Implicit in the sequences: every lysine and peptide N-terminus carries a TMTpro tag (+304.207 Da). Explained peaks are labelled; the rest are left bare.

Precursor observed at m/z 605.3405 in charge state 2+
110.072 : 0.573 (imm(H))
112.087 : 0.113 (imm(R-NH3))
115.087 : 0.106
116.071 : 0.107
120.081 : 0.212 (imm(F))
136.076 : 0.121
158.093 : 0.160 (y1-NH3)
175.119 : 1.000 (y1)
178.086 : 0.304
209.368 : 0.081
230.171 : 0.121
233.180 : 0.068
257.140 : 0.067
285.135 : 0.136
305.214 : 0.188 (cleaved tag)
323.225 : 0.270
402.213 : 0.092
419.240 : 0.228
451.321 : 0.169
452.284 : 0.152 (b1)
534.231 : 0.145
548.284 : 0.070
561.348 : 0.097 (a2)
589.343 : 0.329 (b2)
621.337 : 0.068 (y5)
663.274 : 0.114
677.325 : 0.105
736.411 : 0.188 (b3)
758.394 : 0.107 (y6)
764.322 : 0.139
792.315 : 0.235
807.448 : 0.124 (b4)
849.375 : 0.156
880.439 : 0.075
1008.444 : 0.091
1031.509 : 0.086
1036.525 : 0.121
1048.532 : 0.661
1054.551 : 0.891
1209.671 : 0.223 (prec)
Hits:
1. FHFAIDR, 0.98
PTMs: only the fixed ones; Elemental formula: C51[13C]7H85N13[15N]2O13; Mass error: +3.1 ppm; Matched intensity: 43%; Bonds covered: 5 of 6; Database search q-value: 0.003; Source protein: 5-oxoprolinase (OPLAH, O14841); Species: Homo sapiens; Measured neutral mass: 1208.666 Da; Stretches of unproven order: I5-D6

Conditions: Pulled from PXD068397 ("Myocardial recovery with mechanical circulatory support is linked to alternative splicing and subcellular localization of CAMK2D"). Sample: Homo sapiens. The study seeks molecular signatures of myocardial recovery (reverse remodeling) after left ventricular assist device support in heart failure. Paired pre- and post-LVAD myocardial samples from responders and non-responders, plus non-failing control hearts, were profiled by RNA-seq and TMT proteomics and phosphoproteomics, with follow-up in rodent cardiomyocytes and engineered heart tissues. For digestion, trypsin was used. Analysis was carried out on Q Exactive HF-X. Fragments with a clear isotope pattern were recalculated as singly charged ions.